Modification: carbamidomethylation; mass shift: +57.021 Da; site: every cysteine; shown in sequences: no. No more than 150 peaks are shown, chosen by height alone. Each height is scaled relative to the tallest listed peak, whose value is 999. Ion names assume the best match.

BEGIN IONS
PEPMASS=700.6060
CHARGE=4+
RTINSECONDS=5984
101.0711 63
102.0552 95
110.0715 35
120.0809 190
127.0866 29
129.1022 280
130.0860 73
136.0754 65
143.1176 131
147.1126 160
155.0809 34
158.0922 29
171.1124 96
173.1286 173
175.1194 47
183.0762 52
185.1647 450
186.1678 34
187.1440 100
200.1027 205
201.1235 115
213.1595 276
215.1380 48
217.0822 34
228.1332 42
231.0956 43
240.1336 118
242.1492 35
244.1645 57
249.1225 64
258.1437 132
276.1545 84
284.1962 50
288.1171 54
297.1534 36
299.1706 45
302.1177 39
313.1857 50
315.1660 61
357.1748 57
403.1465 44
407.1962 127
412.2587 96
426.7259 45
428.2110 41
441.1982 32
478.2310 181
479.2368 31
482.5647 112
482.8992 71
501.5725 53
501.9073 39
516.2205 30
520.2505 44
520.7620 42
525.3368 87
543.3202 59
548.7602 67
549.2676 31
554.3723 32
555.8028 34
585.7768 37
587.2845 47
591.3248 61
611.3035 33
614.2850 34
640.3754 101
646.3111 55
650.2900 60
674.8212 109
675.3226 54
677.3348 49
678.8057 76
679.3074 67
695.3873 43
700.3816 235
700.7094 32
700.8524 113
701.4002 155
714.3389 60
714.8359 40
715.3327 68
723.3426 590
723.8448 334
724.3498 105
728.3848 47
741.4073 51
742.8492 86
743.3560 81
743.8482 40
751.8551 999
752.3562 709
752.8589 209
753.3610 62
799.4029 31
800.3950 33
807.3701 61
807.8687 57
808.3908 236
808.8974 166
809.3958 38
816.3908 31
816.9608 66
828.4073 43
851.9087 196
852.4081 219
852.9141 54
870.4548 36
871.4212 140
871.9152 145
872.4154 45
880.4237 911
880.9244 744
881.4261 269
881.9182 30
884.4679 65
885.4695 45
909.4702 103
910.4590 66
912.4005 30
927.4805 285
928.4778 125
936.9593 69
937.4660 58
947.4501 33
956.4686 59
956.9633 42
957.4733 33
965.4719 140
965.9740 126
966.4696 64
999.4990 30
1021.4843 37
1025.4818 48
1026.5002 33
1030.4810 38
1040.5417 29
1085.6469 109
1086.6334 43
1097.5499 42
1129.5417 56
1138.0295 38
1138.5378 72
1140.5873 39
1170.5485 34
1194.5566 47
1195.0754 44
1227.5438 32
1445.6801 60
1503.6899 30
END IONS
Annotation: 147.1126: y1; 276.1545: y2; 407.1962: y3; 478.2310: y4; 591.3248: y5; 728.3848: y6; 884.4679: y7; 999.4990: y8; 646.3111: y10++; 674.8212: y11++; 1445.6801: y12; 723.3426: y12++; 482.5647: y12+++; 751.8551: y13++; 501.5725: y13+++; 808.3908: y14++; 851.9087: y15++; 880.4237: y16++; 587.2845: y16+++; 936.9593: y17++; 965.4719: y18++; 1138.0295: y21++; 1194.5566: y22++; 213.1595: b2; 284.1962: b3; 412.2587: b4; 525.3368: b5; 640.3754: b6; 741.4073: b7; 870.4548: b8; 927.4805: b9; 1040.5417: b10; 129.1022: y1-H2O; 130.0860: y1-NH3; 258.1437: y2-H2O; 714.3389: y12-H2O++; 742.8492: y13-H2O++; 799.4029: y14-H2O++; 871.4212: y16-H2O++; 956.4686: y18-H2O++; 1021.4843: y19-NH3++; 1129.5417: y21-NH3++; 909.4702: b9-H2O; 910.4590: b9-NH3; 185.1647: a2; 127.0866: GP-CO internal; 143.1176: VA-CO internal; 155.0809: GP internal; 171.1124: VA internal; 173.1286: SL-CO internal; 200.1027: AQ internal; 201.1235: SL internal; 217.0822: DT internal; 228.1332: GIG internal; 231.0956: TE internal; 242.1492: QL internal; 288.1171: TEG internal; 299.1706: VAQ internal; 313.1857: AQL internal; 315.1660: GIGS internal; 357.1748: QLD internal; 403.1465: DTEG internal; 428.2110: AQLD internal; 101.0711: immonium Q; 102.0552: immonium E; 110.0715: immonium H; 136.0754: immonium Y; 186.1678: a2 M+1; 479.2368: y4 M+1; 482.8992: y12+++ M+1; 501.9073: y13+++ M+1; 675.3226: y11++ M+1; 714.8359: y12-H2O++ M+1; 715.3327: y12-H2O++ M+2; 723.8448: y12++ M+1; 724.3498: y12++ M+2; 743.3560: y13-H2O++ M+1; 752.3562: y13++ M+1; 752.8589: y13++ M+2; 753.3610: y13++ M+3; 808.8974: y14++ M+1; 809.3958: y14++ M+2; 852.4081: y15++ M+1; 852.9141: y15++ M+2; 871.9152: y16-H2O++ M+1; 872.4154: y16-H2O++ M+2; 880.9244: y16++ M+1; 881.4261: y16++ M+2; 885.4695: y7 M+1; 928.4778: b9 M+1; 937.4660: y17++ M+1; 956.9633: y18-H2O++ M+1; 957.4733: y18-H2O++ M+2; 965.9740: y18++ M+1; 966.4696: y18++ M+2; 1138.5378: y21++ M+1
What it could be:
- LVAQLDTEGIGSLGPGYEDRHIAMEK: 0.99
Chemical formula: C121H195N33O41S | Calculated monoisotopic mass: 2798.3909 Da | Cleavages seen: 23 of 25 | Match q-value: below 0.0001 | Protein: Immunoglobulin superfamily member 8 (Igsf8, Q8R366) | Protein's organism: Mus musculus | Order not shown by the fragments: L1-V2, Y17-E18

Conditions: Organism: Mus musculus. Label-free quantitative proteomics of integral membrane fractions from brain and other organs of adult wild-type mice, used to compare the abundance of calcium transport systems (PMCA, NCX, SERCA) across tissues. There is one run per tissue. Recorded for this sample: genotype: wild type; material: forebrain; extract: integral membrane fraction (carbonate-extracted); time: adult. Protein cleavage by trypsin.